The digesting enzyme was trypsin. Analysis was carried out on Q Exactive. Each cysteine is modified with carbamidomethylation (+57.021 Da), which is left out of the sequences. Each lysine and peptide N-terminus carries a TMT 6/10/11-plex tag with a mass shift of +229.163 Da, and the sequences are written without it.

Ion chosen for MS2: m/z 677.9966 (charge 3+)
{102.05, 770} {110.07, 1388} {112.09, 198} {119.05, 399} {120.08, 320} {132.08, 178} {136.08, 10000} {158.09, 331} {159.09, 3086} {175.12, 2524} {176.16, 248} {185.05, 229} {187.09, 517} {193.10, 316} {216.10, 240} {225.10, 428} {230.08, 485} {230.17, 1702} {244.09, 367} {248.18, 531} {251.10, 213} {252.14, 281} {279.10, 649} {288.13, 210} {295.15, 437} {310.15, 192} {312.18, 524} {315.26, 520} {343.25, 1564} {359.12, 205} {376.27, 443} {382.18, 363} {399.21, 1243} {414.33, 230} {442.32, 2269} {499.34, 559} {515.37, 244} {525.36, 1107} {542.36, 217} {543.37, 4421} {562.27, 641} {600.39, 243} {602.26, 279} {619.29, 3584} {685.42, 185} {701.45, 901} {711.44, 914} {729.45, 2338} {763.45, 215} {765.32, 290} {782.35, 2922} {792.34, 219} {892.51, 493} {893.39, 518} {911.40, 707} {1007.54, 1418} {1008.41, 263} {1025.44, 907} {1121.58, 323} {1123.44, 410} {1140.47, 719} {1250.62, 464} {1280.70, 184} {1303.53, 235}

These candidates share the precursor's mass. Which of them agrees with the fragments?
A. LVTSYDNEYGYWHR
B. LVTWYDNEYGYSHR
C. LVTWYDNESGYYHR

B

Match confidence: 99%
What each peak is: 102.05 Imm-E | 110.07 Imm-H | 112.09 Imm-R-NH3 | 136.08 Imm-Y | 158.09 y1-NH3 | 159.09 Imm-W | 175.12 y1 | 216.10 internal-NE-CO | 225.10 internal-SH | 230.08 internal-DN | 230.17 tag ion | 244.09 internal-NE | 251.10 internal-YS | 279.10 internal-YD | 288.13 internal-TW | 295.15 y2-NH3 | 310.15 y5++ | 312.18 y2 | 315.26 a1 | 343.25 b1 | 359.12 internal-DNE | 382.18 y3-NH3 | 399.21 y3 | 414.33 a2 | 442.32 b2 | 515.37 a3 | 525.36 b3-H2O | 543.37 b3 | 562.27 y4 | 602.26 y5-NH3 | 619.29 y5 | 701.45 a4 | 711.44 b4-H2O | 729.45 b4 | 765.32 y6-NH3 | 782.35 y6 | 892.51 b5 | 893.39 y7-H2O | 911.40 y7 | 1007.54 b6 | 1008.41 y8-NH3 | 1025.44 y8 | 1121.58 b7 | 1123.44 y9-NH3 | 1140.47 y9 | 1250.62 b8 | 1303.53 y10